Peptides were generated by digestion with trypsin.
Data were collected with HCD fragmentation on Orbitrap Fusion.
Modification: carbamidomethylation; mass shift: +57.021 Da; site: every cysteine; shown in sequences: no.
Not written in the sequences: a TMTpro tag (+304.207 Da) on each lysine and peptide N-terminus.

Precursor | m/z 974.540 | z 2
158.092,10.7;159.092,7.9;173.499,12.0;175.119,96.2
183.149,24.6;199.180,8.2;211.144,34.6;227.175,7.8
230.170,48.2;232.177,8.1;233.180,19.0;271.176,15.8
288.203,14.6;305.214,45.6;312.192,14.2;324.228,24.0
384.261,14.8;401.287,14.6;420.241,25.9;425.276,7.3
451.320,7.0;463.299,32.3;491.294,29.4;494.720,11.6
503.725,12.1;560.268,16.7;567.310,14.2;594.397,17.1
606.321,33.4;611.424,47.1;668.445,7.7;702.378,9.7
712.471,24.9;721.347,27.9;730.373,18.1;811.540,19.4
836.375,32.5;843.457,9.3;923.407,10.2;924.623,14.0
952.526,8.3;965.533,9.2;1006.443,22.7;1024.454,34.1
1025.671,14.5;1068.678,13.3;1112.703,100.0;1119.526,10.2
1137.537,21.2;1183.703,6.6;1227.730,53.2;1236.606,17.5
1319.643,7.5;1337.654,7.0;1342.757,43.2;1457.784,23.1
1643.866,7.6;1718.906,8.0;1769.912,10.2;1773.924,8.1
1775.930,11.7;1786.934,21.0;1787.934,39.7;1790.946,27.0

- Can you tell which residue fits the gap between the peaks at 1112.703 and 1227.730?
  It works out to 115.027, which fits aspartate (D) (residue mass 115.027).

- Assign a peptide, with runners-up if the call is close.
  WDDDSTIVTPIILR
ID confidence: almost certain

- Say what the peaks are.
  {"1112.703": "y10", "175.119": "y1", "1227.730": "y11", "611.424": "y5", "305.214": "whole tag", "1342.757": "y12", "211.144": "internal PI", "1024.454": "b6", "606.321": "b2", "836.375": "b4", "463.299": "a1", "491.294": "b1", "721.347": "b3", "712.471": "y6", "183.149": "internal PI-CO", "324.228": "internal PII", "1457.784": "y13", "1006.443": "b6-H2O", "1137.537": "b7", "811.540": "y7", "1236.606": "b8", "594.397": "y5-NH3", "271.176": "y2-NH3", "384.261": "y3-NH3", "401.287": "y3", "288.203": "y2", "1025.671": "y9", "312.192": "internal TPI", "924.623": "y8", "158.092": "y1-NH3", "923.407": "b5", "1119.526": "b7-H2O", "965.533": "precursor-H2O++", "199.180": "internal II-CO", "159.092": "imm. W", "227.175": "internal II", "1319.643": "b9-H2O", "425.276": "internal TPII", "1337.654": "b9"}

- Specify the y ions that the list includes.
  y1, y2, y3, y5, y6, y7, y8, y9, y10, y11, y12 and y13.